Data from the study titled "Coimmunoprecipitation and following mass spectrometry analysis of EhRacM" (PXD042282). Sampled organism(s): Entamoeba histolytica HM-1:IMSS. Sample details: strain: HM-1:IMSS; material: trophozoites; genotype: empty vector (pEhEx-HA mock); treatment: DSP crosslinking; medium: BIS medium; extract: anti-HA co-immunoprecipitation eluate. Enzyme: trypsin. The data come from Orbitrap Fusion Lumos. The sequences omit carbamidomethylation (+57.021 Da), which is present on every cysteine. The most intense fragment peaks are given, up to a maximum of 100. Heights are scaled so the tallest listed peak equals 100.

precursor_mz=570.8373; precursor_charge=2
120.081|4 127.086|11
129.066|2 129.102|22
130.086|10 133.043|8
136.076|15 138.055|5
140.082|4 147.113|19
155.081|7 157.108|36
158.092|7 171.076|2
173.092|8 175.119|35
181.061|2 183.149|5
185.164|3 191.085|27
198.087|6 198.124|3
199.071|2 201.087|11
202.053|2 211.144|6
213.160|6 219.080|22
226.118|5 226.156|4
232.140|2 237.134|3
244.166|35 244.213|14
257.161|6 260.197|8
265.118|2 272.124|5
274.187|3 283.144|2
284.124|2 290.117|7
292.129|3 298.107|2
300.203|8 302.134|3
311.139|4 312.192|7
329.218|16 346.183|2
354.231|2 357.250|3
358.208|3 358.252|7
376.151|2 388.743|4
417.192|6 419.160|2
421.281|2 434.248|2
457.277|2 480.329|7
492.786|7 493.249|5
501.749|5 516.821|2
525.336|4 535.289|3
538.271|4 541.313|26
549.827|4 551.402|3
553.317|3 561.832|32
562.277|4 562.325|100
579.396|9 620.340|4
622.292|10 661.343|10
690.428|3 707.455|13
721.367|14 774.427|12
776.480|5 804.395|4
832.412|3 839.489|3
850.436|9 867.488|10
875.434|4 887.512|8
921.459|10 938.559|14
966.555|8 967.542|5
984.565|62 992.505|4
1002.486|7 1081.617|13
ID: RPLIVQCVR
Assignment confidence: 99%
Could also be: none close
Modifications: only the fixed ones; Chemical formula: C49H89N17O12S; Monoisotopic mass: 1139.6597 Da; Precursor error: +0.3 ppm; Cleavages seen: 8 of 8; Neutral mass: 1139.660 Da; Stretches of unproven order: none
Peak annotations: 133.043: imm. C(cam), 157.108: y(1)-18, 158.092: y(1)-17, 175.119: y(1), 237.134: b(2)-17, 257.161: y(2)-17, 274.187: y(2), 354.231: b(6)^2, 417.192: y(3)-17, 434.248: b(7)^2, 480.329: b(4), 492.786: y(8)^2, 551.402: a(5), 561.832: prec-18^2, 562.277: y(4), 562.325: prec-17^2, 579.396: b(5), 661.343: y(5), 690.428: b(6)-17, 707.455: b(6), 774.427: y(6), 839.489: a(7), 867.488: b(7), 887.512: y(7), 938.559: a(8), 966.555: b(8), 967.542: y(8)-17, 984.565: y(8)